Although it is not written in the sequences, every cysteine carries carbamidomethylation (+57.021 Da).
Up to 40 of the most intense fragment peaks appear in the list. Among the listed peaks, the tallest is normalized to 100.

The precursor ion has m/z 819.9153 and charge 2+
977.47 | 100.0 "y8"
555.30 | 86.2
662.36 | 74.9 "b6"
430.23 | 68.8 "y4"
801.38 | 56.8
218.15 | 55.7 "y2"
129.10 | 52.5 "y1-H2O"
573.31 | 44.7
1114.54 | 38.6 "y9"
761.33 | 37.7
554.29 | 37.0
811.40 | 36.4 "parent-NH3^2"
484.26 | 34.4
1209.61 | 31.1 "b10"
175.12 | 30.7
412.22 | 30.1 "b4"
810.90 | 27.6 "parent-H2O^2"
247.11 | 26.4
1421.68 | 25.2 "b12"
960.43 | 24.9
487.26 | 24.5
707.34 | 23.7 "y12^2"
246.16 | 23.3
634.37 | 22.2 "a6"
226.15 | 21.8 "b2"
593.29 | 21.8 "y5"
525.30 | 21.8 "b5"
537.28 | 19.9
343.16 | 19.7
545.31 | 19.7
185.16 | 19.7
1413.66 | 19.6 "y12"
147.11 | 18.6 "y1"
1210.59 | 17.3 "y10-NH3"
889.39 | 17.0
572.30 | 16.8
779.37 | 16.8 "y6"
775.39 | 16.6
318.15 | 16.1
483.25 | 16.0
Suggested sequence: PKADIHPTWYPDAK - 90%
Modifications: none; Chemical formula: C77H111N19O21; Intensity explained: 55%; Bonds covered: 9 of 13; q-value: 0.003; Neutral mass: 1637.816 Da; Residues the ladder does not order: P1-K2, A3-D4, P7-T8, P11-D12

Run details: Enzyme used for proteolysis: trypsin. Which instrument and fragmentation? Q Exactive and HCD.